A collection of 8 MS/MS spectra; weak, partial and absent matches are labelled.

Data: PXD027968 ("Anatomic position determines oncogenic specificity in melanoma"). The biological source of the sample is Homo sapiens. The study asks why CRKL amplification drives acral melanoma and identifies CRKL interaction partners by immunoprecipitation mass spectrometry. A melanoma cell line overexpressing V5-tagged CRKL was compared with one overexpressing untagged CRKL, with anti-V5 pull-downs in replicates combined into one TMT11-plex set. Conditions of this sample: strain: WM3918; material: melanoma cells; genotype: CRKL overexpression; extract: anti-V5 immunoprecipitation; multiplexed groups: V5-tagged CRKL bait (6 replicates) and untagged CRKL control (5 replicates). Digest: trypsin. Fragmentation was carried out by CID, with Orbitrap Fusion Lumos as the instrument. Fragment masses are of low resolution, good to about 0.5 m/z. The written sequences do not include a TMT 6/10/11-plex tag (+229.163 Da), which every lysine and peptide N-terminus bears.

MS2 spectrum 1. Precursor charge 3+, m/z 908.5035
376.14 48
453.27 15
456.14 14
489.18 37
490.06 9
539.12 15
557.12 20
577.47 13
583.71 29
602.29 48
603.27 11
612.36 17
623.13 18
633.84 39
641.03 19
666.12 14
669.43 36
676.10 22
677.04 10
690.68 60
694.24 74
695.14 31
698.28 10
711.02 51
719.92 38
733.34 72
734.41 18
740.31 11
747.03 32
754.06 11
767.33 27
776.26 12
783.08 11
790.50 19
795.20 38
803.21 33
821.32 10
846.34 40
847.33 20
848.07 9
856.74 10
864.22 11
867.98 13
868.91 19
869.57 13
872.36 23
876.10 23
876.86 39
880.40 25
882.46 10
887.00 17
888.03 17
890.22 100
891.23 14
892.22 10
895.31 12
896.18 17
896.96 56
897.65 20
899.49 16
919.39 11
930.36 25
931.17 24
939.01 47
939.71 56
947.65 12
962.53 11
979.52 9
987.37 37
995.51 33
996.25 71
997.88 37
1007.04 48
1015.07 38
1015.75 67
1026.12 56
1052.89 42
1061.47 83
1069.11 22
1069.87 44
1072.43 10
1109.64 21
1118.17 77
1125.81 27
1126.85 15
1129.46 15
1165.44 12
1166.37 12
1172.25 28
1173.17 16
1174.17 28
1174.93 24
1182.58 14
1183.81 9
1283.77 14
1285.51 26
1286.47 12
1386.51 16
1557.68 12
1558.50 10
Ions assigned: [(376.14, "y1"), (489.18, "y2"), (602.29, "y3"), (733.34, "y4"), (846.34, "y5"), (1285.51, "y9"), (1386.51, "y10"), (1557.68, "y12"), (1015.75, "y16^2+"), (456.14, "b2"), (557.12, "b3"), (453.27, "b6^2+"), (583.71, "b8^2+"), (612.36, "b9^2+"), (669.43, "b10^2+"), (719.92, "b11^2+"), (776.26, "b12^2+"), (939.71, "b15^2+"), (996.25, "b16^2+"), (1061.47, "b17^2+"), (1118.17, "b18^2+"), (694.24, "b4 or y10^2+"), (490.06, "y2 isotope"), (603.27, "y3 isotope"), (734.41, "y4 isotope"), (847.33, "y5 isotope"), (1286.47, "y9 isotope"), (1558.50, "y12 isotope")]
Leading candidate: IITHPNFNGNTLDND[Dehydrated]IMLIK
Confidence: 0.55
Other contenders: IITHPNFNGNTLD[Dehydrated]NDIMLIK [0.30]
The site of the modification is ambiguous.
Species: Sus scrofa

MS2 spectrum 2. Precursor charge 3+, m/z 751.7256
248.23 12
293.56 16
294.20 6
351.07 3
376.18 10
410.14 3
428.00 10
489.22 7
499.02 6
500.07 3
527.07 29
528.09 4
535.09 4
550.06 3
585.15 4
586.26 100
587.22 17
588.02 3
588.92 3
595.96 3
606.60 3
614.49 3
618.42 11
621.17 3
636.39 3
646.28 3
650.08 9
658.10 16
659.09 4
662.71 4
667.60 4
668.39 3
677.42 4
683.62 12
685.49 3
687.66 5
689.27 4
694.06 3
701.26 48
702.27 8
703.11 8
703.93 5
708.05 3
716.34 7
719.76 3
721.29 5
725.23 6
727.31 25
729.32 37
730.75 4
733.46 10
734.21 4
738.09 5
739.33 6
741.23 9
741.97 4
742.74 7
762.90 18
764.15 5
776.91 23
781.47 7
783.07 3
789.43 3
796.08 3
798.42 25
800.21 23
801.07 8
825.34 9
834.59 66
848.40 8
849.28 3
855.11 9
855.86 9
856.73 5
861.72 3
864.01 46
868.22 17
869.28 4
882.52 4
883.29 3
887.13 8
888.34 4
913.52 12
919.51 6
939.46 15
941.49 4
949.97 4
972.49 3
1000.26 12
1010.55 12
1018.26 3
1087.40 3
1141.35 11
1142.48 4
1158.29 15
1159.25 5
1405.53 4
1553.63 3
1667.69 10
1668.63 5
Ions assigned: [(376.18, "y1"), (489.22, "y2"), (586.26, "y3"), (293.56, "y3^2+"), (701.26, "y4"), (848.40, "y5"), (919.51, "y6"), (683.62, "y11^2+"), (913.52, "y15^2+"), (428.00, "b2"), (887.13, "b6"), (1405.53, "b12"), (703.11, "b12^2+"), (776.91, "b13^2+"), (1667.69, "b14"), (834.59, "b14^2+"), (939.46, "b16^2+"), (410.14, "b2-H2O"), (739.33, "b5-NH3"), (825.34, "b14-H2O^2+"), (587.22, "y3 isotope"), (702.27, "y4 isotope"), (849.28, "y5 isotope"), (1668.63, "b14 isotope")]
Leading candidate: Q[Ammonia-loss]STQVMAASMSAFDPLK
Confidence: 0.55
Other contenders: QSTQ[Ammonia-loss]VMAASMSAFDPLK [0.15]
The site of the modification is ambiguous.

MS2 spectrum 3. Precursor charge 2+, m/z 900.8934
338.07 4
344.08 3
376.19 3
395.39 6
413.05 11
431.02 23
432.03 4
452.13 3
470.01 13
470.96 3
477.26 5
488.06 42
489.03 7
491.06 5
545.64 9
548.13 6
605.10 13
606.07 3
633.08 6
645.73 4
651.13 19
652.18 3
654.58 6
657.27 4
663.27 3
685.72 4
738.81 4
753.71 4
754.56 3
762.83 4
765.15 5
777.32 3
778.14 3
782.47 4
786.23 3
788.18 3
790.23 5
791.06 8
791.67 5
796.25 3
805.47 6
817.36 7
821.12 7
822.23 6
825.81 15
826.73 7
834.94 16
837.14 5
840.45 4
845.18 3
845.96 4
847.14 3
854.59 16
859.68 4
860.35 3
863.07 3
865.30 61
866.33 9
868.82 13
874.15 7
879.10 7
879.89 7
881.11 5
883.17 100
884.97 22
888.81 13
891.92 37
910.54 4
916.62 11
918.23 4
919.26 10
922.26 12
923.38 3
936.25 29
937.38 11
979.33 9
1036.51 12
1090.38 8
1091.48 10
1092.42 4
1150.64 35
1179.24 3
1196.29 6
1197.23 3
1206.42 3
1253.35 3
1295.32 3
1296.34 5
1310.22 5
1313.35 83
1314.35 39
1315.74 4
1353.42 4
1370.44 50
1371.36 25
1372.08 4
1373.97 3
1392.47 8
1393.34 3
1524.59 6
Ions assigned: [(431.02, "y6"), (488.06, "y7"), (651.13, "y8"), (765.15, "y9"), (936.25, "y12"), (1196.29, "y14"), (1253.35, "y15"), (344.08, "b1"), (491.06, "b2"), (548.13, "b3"), (605.10, "b4"), (865.30, "b6"), (922.26, "b7"), (979.33, "b8"), (1313.35, "b11"), (1370.44, "b12"), (1524.59, "b14"), (413.05, "y6-H2O"), (470.01, "y7-H2O"), (633.08, "y8-H2O"), (918.23, "y12-H2O"), (919.26, "y12-NH3"), (1296.34, "b11-NH3"), (1353.42, "b12-NH3"), (891.92, "prec-H2O^2+"), (432.03, "y6 isotope"), (470.96, "y7-H2O isotope"), (489.03, "y7 isotope"), (606.07, "b4 isotope"), (652.18, "y8 isotope"), (866.33, "b6 isotope"), (923.38, "b7 isotope"), (937.38, "y12 isotope"), (1197.23, "y14 isotope"), (1314.35, "b11 isotope"), (1371.36, "b12 isotope")]
Leading candidate: NM[Oxidation]GGPYGGGNYGPGGSGG
Confidence: 0.99
PTMs: oxidation on M2 | Monoisotopic mass: 1799.7736 Da | Intensity explained: 53% | Bonds covered: 12 of 17 | Species: Homo sapiens

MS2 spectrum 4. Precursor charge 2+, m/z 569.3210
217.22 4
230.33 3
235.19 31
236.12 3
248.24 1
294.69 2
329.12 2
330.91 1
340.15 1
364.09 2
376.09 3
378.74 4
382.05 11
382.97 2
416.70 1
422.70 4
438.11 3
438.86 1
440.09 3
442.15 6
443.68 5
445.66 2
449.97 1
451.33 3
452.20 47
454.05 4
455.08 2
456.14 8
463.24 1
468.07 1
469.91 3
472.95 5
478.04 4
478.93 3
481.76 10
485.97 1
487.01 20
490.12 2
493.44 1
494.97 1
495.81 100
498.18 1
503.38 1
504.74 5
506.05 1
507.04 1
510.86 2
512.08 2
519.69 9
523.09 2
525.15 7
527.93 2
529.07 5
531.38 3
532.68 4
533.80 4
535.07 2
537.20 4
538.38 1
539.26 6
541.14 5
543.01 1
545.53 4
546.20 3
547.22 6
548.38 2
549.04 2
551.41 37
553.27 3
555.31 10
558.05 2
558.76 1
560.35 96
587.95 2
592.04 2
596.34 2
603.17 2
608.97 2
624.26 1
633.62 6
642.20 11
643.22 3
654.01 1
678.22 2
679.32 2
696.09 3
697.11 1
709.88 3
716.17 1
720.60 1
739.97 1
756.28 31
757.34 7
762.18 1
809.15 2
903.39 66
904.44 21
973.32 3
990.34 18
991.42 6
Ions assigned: [(235.19, "y2"), (382.05, "y3"), (495.81, "y4"), (696.09, "y6"), (329.12, "b1"), (442.15, "b2"), (529.07, "b3"), (642.20, "b4"), (756.28, "b5"), (903.39, "b6"), (990.34, "b7"), (478.04, "y4-H2O"), (678.22, "y6-H2O"), (973.32, "b7-NH3"), (560.35, "prec-H2O^2+"), (382.97, "y3 isotope"), (643.22, "b4 isotope"), (697.11, "y6 isotope"), (757.34, "b5 isotope"), (904.44, "b6 isotope"), (991.42, "b7 isotope")]
Leading candidate: VLSLNFSE
Confidence: 0.99
PTMs: only the fixed ones | Monoisotopic mass: 1136.6280 Da | Intensity explained: 57% | Bonds covered: 7 of 7 | Species: Homo sapiens

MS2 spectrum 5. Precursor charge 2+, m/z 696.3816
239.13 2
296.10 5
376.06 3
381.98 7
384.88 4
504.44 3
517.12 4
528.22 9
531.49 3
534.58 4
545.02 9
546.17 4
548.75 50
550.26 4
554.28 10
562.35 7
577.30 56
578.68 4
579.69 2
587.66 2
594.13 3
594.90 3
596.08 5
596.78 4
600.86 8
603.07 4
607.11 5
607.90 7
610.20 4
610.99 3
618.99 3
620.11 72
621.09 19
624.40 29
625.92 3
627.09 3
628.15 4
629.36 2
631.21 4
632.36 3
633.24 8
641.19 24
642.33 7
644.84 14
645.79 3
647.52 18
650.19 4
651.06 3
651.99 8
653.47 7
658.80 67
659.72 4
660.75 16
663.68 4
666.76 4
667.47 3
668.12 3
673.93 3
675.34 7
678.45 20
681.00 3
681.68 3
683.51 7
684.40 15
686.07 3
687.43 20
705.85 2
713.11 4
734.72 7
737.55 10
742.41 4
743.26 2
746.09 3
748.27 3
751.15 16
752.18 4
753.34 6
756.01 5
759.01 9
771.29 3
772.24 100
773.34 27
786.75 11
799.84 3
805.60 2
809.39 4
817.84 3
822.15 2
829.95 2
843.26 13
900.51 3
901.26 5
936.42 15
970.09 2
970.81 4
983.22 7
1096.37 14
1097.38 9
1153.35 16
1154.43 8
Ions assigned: [(620.11, "y6"), (751.15, "y7"), (528.22, "b3"), (641.19, "b4"), (772.24, "b5"), (1096.37, "b8"), (1153.35, "b9"), (603.07, "y6-NH3"), (687.43, "prec-H2O^2+"), (621.09, "y6 isotope"), (642.33, "b4 isotope"), (752.18, "y7 isotope"), (773.34, "b5 isotope"), (1097.38, "b8 isotope"), (1154.43, "b9 isotope")]
Leading candidate: GQILMPNIGYG
Confidence: 0.99
PTMs: only the fixed ones | Monoisotopic mass: 1390.7482 Da | Intensity explained: 35% | Bonds covered: 5 of 10 | Species: Homo sapiens

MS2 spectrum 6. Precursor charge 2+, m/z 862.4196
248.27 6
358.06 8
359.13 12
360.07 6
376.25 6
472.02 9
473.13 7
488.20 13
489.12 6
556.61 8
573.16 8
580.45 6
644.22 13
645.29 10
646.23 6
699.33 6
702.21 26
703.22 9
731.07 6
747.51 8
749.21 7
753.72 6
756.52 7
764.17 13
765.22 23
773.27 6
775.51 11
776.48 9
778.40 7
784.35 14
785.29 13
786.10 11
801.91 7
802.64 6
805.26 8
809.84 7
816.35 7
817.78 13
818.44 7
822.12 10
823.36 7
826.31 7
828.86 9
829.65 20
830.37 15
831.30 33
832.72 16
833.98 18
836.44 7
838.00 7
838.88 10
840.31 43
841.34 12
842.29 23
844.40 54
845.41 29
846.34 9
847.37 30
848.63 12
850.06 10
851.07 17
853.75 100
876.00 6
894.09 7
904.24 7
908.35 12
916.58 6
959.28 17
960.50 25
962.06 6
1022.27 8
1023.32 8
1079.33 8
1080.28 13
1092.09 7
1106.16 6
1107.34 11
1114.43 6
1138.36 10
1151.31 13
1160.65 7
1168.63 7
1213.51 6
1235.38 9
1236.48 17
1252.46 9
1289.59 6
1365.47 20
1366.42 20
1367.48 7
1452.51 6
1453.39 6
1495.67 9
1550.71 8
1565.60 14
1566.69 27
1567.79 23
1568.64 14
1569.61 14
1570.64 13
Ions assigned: [(359.13, "y3"), (488.20, "y4"), (764.17, "y6"), (1079.33, "y8"), (1365.47, "y11"), (358.06, "b1"), (472.02, "b2"), (573.16, "b3"), (644.22, "b4"), (830.37, "b5"), (959.28, "b6"), (1235.38, "b8"), (853.75, "prec-NH3^2+"), (1366.42, "y11 isotope")]
Leading candidate: QNTAWEFEESPR with an M+1 precursor
Confidence: 0.99
PTMs: only the fixed ones | Monoisotopic mass: 1721.8212 Da | Intensity explained: 21% | Bonds covered: 8 of 11 | Species: Homo sapiens

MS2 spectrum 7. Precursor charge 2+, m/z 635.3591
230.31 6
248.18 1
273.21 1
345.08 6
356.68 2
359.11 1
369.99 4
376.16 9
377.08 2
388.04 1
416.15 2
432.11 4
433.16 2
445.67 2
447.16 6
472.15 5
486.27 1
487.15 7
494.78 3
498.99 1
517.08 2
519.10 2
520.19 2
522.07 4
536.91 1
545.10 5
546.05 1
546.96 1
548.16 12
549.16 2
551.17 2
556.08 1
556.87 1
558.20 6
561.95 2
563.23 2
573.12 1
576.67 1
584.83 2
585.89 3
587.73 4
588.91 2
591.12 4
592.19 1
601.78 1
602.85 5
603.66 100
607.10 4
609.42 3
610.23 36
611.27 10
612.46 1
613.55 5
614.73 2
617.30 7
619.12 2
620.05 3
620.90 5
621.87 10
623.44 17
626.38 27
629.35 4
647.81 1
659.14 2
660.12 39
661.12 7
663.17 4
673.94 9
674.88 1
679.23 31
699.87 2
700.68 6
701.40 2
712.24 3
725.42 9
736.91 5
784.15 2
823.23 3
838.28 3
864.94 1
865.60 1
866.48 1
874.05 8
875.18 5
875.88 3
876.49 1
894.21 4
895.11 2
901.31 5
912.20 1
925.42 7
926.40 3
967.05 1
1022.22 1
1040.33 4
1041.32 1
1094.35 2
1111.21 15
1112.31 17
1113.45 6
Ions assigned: [(376.16, "y1"), (447.16, "y2"), (610.23, "y3"), (725.42, "y4"), (925.42, "y6"), (345.08, "b1"), (432.11, "b2"), (660.12, "b4"), (823.23, "b5"), (626.38, "prec-H2O^2+"), (377.08, "y1 isotope"), (611.27, "y3 isotope"), (661.12, "b4 isotope"), (926.40, "y6 isotope")]
Leading candidate: DSLDYAK
Confidence: 0.99
PTMs: only the fixed ones | Monoisotopic mass: 1268.7018 Da | Intensity explained: 28% | Bonds covered: 6 of 6 | Species: Homo sapiens

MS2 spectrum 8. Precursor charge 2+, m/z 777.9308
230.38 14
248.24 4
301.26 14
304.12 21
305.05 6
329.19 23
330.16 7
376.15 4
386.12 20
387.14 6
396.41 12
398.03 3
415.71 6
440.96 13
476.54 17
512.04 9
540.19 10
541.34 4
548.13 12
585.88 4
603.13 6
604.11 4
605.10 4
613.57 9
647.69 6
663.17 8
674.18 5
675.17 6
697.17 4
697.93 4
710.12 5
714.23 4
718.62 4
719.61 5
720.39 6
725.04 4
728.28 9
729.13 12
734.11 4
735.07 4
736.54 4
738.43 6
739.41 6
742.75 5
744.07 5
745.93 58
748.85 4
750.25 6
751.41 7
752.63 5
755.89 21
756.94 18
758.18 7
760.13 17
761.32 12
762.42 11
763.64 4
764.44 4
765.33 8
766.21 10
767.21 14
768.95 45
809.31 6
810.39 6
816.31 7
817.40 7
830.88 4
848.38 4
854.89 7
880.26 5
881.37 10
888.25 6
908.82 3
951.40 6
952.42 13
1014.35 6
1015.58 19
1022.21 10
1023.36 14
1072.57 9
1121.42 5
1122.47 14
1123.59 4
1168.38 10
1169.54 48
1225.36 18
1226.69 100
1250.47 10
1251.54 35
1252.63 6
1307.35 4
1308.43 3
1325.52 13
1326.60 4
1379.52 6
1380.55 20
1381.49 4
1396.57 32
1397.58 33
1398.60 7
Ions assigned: [(304.12, "y2"), (603.13, "y5"), (674.18, "y6"), (816.31, "y8"), (1014.35, "y10"), (1168.38, "y12"), (1225.36, "y13"), (613.57, "y13^2+"), (329.19, "b1"), (386.12, "b2"), (540.19, "b4"), (738.43, "b6"), (809.31, "b7"), (951.40, "b9"), (1250.47, "b12"), (1379.52, "b13"), (728.28, "y7-NH3"), (720.39, "b6-H2O"), (301.26, "a1"), (387.14, "b2 isotope"), (541.34, "b4 isotope")]
Leading candidate: VGPGPTAAAAVEER with an M+1 precursor
Confidence: 0.99
PTMs: only the fixed ones | Monoisotopic mass: 1552.8412 Da | Intensity explained: 19% | Bonds covered: 9 of 13 | Species: Homo sapiens